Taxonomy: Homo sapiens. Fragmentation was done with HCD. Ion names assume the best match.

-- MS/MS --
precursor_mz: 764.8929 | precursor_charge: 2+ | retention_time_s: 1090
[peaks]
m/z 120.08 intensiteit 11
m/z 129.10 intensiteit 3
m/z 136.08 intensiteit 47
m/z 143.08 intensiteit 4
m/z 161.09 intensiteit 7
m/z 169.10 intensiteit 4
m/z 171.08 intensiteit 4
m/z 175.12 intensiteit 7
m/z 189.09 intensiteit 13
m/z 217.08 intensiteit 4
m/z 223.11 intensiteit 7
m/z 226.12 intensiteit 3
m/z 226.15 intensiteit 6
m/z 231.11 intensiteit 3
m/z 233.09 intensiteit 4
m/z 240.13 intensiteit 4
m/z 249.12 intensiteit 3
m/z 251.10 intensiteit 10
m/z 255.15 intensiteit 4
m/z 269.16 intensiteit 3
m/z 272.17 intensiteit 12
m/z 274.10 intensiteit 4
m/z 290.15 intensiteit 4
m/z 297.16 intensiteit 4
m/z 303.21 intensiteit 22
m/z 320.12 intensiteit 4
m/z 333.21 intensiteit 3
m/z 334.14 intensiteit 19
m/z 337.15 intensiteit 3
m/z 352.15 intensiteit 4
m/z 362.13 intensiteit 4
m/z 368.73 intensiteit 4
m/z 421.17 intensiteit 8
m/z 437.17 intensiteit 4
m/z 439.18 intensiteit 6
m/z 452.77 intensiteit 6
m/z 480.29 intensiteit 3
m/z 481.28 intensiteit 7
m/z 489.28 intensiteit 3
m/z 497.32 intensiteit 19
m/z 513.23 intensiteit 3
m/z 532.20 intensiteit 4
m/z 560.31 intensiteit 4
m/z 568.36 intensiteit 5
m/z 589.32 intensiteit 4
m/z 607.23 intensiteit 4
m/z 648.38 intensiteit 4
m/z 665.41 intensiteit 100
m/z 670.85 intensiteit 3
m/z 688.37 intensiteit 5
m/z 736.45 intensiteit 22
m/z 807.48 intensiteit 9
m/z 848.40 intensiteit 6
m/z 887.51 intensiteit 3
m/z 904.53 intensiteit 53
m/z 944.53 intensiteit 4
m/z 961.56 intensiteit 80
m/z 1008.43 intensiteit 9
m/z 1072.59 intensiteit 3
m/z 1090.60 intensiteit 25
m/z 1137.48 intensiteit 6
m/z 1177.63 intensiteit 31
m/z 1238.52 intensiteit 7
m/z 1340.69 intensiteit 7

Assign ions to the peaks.
y1 +R: 175.12
y2 +P: 272.17
y4 +PK: 497.32
y5 +A: 568.36
y6 +P: 665.41
y7 +A: 736.45
y7++: 368.73
y8 +A: 807.48
y9 +P: 904.53
y9++: 452.77
y10 +G: 961.56
y10++: 481.28
y11 +E: 1090.60
y12 +S: 1177.63
y12++: 589.32
y13 +Y: 1340.69
y13++: 670.85
b2 +TS: 189.09
b3 +Y: 352.15
b4 +S: 439.18
y2-NH3: 255.15
y4-NH3: 480.29
y6-NH3: 648.38
y9-NH3: 887.51
y10-NH3: 944.53
y11-H2O: 1072.59
b2-H2O: 171.08
b3-H2O: 334.14
b4-H2O: 421.17
b6-H2O: 607.23
a2: 161.09
int. AA: 143.08
int. PA: 169.10
int. SE: 217.08
int. SY-CO: 223.11
int. GPA: 226.12
int. PK: 226.15
int. SY-H2O: 233.09
int. PAA: 240.13
int. SY: 251.10
int. SEG: 274.10
int. GPAA: 297.16
int. YSEG: 437.17
imm Y: 136.08

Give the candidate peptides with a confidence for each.
TSYSEGPAAPAPKPR (99%)